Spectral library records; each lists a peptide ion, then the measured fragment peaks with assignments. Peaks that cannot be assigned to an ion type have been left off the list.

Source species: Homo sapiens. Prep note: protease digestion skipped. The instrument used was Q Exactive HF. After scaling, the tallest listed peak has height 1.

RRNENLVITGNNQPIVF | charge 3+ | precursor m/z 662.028
m_z 120.081 | y 0.02 | id imm(F)
m_z 166.087 | y 0.03 | id y1
m_z 183.150 | y 0.05 | id int PI-CO
m_z 211.145 | y 0.03 | id int PI
m_z 265.155 | y 0.05 | id y2
m_z 310.213 | y 0.02 | id int PIV
m_z 475.293 | y 0.03 | id y4
m_z 882.492 | y 0.02 | id b7
m_z 995.577 | y 0.08 | id b8
m_z 1096.625 | y 0.06 | id b9
m_z 1153.646 | y 0.03 | id b10
m_z 1267.690 | y 0.15 | id b11
m_z 1364.707 | y 0.07 | id b12-NH3
m_z 1381.733 | y 0.25 | id b12
m_z 1481.797 | y 0.22 | id a13
m_z 1492.766 | y 0.13 | id b13-NH3
m_z 1509.792 | y 1.00 | id b13
m_z 1606.846 | y 0.09 | id b14
m_z 1691.934 | y 0.22 | id a15
m_z 1702.903 | y 0.03 | id b15-NH3
m_z 1719.928 | y 0.40 | id b15
m_z 1791.002 | y 0.07 | id a16
m_z 1818.997 | y 0.13 | id b16
How sure: 0.99

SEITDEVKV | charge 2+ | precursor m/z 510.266
m_z 102.055 | y 0.04 | id imm(E)
m_z 118.087 | y 0.04 | id y1
m_z 189.087 | y 0.47 | id a2
m_z 201.124 | y 0.04 | id int EV-CO
m_z 215.140 | y 0.05 | id int IT
m_z 217.083 | y 0.64 | id b2
m_z 228.171 | y 0.06 | id y2-H2O
m_z 229.119 | y 0.05 | id int EV
m_z 243.135 | y 0.03 | id int EI
m_z 246.182 | y 0.19 | id y2
m_z 330.167 | y 0.05 | id b3
m_z 345.251 | y 0.08 | id y3
m_z 346.125 | y 0.07 | id int TDE
m_z 431.214 | y 0.03 | id b4
m_z 445.194 | y 0.13 | id int TDEV
m_z 459.210 | y 0.08 | id int EITD
m_z 474.293 | y 0.04 | id y4
m_z 589.321 | y 0.18 | id y5
m_z 672.359 | y 0.02 | id y6-H2O
m_z 675.285 | y 0.03 | id b6
m_z 690.369 | y 0.82 | id y6
m_z 785.444 | y 0.04 | id y7-H2O
m_z 803.453 | y 1.00 | id y7
How sure: 0.99

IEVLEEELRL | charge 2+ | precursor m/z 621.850
m_z 102.055 | y 0.01 | id imm(E)
m_z 132.102 | y 0.01 | id y1
m_z 185.165 | y 0.04 | id int VL-CO
m_z 201.124 | y 0.02 | id int EV-CO
m_z 213.160 | y 0.03 | id int VL
m_z 215.140 | y 0.24 | id a2
m_z 229.119 | y 0.06 | id int EV
m_z 243.135 | y 0.60 | id b2
m_z 288.204 | y 0.03 | id y2
m_z 342.203 | y 0.22 | id b3
m_z 372.178 | y 0.01 | id int LEE
m_z 401.288 | y 0.05 | id y3
m_z 455.288 | y 0.01 | id b4
m_z 471.246 | y 0.02 | id int EVLE
m_z 500.789 | y 0.01 | id y8(2+)
m_z 530.331 | y 0.06 | id y4
m_z 659.375 | y 0.21 | id y5
m_z 770.407 | y 0.04 | id y6-H2O
m_z 771.392 | y 0.04 | id y6-NH3
m_z 788.418 | y 0.61 | id y6
m_z 884.475 | y 0.19 | id y7-NH3
m_z 901.502 | y 0.83 | id y7
m_z 982.561 | y 0.02 | id y8-H2O
m_z 1000.570 | y 1.00 | id y8
m_z 1111.603 | y 0.04 | id b9
m_z 1112.594 | y 0.08 | id y9-NH3
m_z 1129.613 | y 0.30 | id y9
How sure: 0.99

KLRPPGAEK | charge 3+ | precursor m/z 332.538
m_z 102.055 | y 0.12 | id imm(E)
m_z 129.103 | y 0.40 | id y1-H2O
m_z 130.087 | y 0.28 | id y1-NH3
m_z 147.113 | y 0.25 | id y1
m_z 195.113 | y 0.02 | id int PP
m_z 258.146 | y 0.11 | id y2-H2O
m_z 270.193 | y 0.15 | id int LR
m_z 276.156 | y 0.06 | id y2
m_z 323.172 | y 0.04 | id int PPGA
m_z 347.194 | y 0.04 | id y3
m_z 355.162 | y 0.04 | id int PGAE
m_z 381.262 | y 0.08 | id b3-NH3
m_z 404.215 | y 0.08 | id y4
m_z 452.216 | y 0.07 | id int PPGAE
m_z 478.315 | y 0.06 | id b4-NH3
m_z 501.268 | y 0.12 | id y5
m_z 580.313 | y 0.05 | id y6-H2O
m_z 598.321 | y 0.32 | id y6
m_z 632.390 | y 0.25 | id b6-NH3
m_z 649.416 | y 0.05 | id b6
m_z 692.459 | y 0.11 | id a7
m_z 703.427 | y 0.21 | id b7-NH3
m_z 720.454 | y 0.10 | id b7
m_z 754.422 | y 0.19 | id y7
m_z 832.470 | y 0.04 | id b8-NH3
m_z 849.497 | y 0.07 | id b8
m_z 850.482 | y 0.04 | id y8-NH3
m_z 867.507 | y 1.00 | id y8
How sure: 0.99